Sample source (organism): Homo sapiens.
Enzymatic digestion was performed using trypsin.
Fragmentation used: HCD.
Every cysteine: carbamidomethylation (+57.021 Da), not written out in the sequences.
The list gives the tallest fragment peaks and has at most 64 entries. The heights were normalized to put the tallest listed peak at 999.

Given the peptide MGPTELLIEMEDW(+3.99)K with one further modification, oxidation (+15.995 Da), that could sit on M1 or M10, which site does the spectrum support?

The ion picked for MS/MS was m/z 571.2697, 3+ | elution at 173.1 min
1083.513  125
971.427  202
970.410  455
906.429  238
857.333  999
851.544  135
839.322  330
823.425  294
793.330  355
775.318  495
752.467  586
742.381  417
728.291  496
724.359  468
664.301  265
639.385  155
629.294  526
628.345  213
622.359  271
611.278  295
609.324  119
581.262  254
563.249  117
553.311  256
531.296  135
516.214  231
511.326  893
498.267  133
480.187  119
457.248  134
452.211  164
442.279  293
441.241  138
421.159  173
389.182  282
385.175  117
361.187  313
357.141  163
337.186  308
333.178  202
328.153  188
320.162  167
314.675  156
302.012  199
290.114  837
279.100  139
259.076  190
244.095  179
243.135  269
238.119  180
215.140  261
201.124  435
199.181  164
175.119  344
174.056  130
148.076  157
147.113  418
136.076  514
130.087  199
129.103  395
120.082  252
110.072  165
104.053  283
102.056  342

Site: M10. Peptide: MGPTELLIEM(+15.99)EDW(+3.99)K. Judged by b6 at 629.294, y5 at 728.291 and y6 at 857.333, the fit is to M10 and not to M1.

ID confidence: good
Peak annotations: E immonium (102.056) | M immonium (104.053) | y1-H2O (129.103) | y1-NH3 (130.087) | y1 (147.113) | y2-NH3 (320.162) | PTE internal (328.153) | y2 (337.186) | GPTE internal (385.175) | y3 (452.211) | b5 (516.214) | y4-H2O (563.249) | y4 (581.262) | b6-H2O (611.278) | b6 (629.294) | b7-H2O (724.359) | y5 (728.291) | b7 (742.381) | y6-CH4SO (793.330) | y6-H2O (839.322) | y6 (857.333) | y7 (970.410) | y8 (1083.513)